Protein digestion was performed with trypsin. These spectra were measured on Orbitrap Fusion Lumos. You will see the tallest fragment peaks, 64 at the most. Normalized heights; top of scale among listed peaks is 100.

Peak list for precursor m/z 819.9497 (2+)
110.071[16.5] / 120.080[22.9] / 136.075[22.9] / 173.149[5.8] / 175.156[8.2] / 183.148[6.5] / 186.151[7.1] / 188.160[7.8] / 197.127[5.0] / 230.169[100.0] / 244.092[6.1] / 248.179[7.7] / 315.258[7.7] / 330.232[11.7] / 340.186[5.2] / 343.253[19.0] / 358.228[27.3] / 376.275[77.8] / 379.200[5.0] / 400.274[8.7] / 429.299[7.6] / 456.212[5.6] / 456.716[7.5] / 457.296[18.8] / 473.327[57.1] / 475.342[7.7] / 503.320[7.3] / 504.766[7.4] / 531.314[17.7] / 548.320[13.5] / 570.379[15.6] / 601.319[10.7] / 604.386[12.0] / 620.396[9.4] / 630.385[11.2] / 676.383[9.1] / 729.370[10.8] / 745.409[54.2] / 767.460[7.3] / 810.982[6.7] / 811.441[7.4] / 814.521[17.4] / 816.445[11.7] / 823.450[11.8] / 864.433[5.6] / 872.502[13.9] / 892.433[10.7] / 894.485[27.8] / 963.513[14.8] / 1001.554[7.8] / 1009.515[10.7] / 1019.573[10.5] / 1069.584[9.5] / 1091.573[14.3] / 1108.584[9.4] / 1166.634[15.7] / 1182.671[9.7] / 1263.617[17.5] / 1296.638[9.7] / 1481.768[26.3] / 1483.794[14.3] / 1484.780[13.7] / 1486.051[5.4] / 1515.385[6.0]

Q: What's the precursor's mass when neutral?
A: 1637.885 Da, where the mass equals 2 times (m/z − 1.00728).

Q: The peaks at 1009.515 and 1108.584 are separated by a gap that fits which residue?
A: The gap equals 99.069 and corresponds to valine (V), which has a residue mass of 99.068.

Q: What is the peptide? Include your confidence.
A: (tmt)-LGMVDAFQGDK(tmt)
Estimated confidence: secure
Other possibilities: nothing close

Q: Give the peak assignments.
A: 230.169: intact tag; 376.275: y1+; 745.409: b5+; 894.485: y6+; 120.080: imm(F); 343.253: b1+; 531.314: b3+; 1263.617: b10+; 963.513: b7+; 1091.573: b8+; 548.320: y3+; 823.450: y5+; 816.445: b6+; 630.385: b4+; 1009.515: y7+; 1296.638: y10+; 1108.584: y8+; 676.383: y4+; 400.274: b2+; 315.258: a1+; 811.441: prec-NH3++; 503.320: a3+

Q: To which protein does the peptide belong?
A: Serpin domain-containing protein (SERPINB9, A0ABI7XTT4), residues 359 to 369.

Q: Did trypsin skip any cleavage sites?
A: None.

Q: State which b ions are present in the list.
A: b1, b2, b3, b4, b5, b6, b7, b8 and b10.

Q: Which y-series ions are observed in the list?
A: y1, y3, y4, y5, y6, y7, y8 and y10.